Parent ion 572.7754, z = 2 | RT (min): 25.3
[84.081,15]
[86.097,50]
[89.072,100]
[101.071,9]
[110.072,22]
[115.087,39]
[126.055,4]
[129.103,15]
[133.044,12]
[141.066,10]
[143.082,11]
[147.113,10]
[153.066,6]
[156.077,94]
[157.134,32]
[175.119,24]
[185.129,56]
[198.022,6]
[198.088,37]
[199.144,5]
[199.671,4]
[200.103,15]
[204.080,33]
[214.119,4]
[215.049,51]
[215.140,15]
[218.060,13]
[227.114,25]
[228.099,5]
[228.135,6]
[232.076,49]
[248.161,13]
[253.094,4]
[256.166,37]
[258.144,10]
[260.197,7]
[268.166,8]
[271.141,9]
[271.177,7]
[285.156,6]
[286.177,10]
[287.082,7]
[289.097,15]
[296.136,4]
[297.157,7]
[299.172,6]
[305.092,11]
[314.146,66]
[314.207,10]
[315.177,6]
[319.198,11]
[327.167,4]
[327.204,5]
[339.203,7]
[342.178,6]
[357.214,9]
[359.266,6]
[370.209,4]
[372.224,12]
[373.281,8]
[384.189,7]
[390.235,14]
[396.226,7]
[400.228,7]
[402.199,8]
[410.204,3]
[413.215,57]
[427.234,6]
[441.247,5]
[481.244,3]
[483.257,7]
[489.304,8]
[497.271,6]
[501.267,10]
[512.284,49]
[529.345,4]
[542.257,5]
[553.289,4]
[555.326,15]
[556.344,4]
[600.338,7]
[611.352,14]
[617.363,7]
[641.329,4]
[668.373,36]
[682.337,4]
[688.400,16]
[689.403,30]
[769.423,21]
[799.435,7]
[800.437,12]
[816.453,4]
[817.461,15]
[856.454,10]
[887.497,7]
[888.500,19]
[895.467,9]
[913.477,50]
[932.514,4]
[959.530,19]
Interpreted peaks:
156.077  y(1) +H
227.114  y(2) +A
314.146  y(3) +S
413.215  y(4) +V
512.284  y(5) +V
611.352  y(6) +V
668.373  y(7) +G
769.423  y(8) +T
856.454  y(9) +S
913.477  y(10) +G
232.076  b(2) +AC[Carbamidomethyl]
289.097  b(3) +G
296.136  y(3)-18
895.467  y(10)-18
204.080  a(2)
256.166  int(GVV)
258.144  int(TGV)
268.166  int(VVS-18)
286.177  int(VVS)
287.082  int(C[Carbamidomethyl]GS-18)
305.092  int(C[Carbamidomethyl]GS)
357.214  int(TGVV)
110.072  immonium H
133.044  immonium C(cam)
Sequence: AC[Carbamidomethyl]GSTGVVVSAH (prob. 0.99)
Modified residues: carbamidomethylation on C2
Formula: C46H77N15O17S
Calculated mass: 1143.5343 Da
Share of listed intensity explained: 41%
Bond coverage: 10 of 11
From protein: Cyclohex-1-ene-1-carbonyl-CoA dehydrogenase (bcd, A0A0B7GY05)
Termini: one end was not made by the enzyme

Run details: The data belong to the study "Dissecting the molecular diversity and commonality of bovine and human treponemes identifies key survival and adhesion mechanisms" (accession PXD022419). The sample: organism: Treponema phagedenis; material: cell pellet. The sample was digested using trypsin. The mass spectrometer used for acquisition was Q Exactive.